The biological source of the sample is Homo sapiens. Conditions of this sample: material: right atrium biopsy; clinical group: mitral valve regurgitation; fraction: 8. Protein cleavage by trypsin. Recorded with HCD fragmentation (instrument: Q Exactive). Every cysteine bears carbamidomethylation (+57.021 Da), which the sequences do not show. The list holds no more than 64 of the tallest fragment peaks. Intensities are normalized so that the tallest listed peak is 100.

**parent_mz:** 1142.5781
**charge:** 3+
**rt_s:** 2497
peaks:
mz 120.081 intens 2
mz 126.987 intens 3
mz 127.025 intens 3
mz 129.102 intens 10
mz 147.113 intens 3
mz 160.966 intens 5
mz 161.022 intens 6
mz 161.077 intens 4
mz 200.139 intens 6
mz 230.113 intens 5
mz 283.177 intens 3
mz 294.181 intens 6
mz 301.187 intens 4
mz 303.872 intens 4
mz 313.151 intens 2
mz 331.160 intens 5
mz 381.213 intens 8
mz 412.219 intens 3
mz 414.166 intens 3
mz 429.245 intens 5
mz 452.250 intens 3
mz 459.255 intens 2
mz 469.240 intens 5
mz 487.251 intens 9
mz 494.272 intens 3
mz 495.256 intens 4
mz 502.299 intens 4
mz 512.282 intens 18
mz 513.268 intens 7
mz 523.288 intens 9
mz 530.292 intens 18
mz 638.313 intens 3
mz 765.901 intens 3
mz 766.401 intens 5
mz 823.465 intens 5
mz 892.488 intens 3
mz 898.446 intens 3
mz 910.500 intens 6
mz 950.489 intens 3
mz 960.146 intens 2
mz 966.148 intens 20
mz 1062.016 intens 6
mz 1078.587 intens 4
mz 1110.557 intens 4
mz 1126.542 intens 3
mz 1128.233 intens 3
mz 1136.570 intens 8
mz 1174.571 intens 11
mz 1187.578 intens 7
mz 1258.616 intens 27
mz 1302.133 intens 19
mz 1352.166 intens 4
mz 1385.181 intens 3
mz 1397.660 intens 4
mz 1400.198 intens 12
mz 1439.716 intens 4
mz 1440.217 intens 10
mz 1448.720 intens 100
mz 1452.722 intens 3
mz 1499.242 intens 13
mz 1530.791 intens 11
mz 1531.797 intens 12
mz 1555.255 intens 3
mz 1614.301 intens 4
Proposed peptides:
1. AKTQTPPVSPAPQPTEERLPSSPVYEDAASFK | confident, 99%
Precursor error: -0.8 ppm
Order taken from the database: A1-K2, P7-V8, P10-A11, P12-Q13, P14-E16, E17-L19, P20-S22, P23-E26
Peak annotations: y27^2 = 1448.72, y23^2 = 1258.62, y24^2 = 1302.13, b5-18 = 512.28, b5 = 530.29, y28^2 = 1499.24, y26^2 = 1400.20, y21^2 = 1174.57, y27-17^2 = 1440.22, y1-18 = 129.10, y5 = 523.29, y3 = 381.21, prec-18^3 = 1136.57, b5-17 = 513.27, b9 = 910.50, y19^2 = 1062.02, y2 = 294.18, b2 = 200.14, int TQ = 230.11, int TQT = 331.16, b8 = 823.47, b4 = 429.25, y13 = 1397.66, y27-18^2 = 1439.72, b11 = 1078.59, a5 = 502.30, b3 = 301.19, b3-18 = 283.18, y16^2 = 898.45, y1 = 147.11, b9-18 = 892.49, y6 = 638.31, y4 = 452.25, y10 = 1126.54, b4-17 = 412.22, int TQT-18 = 313.15, int KTQT = 459.26, imm. F = 120.08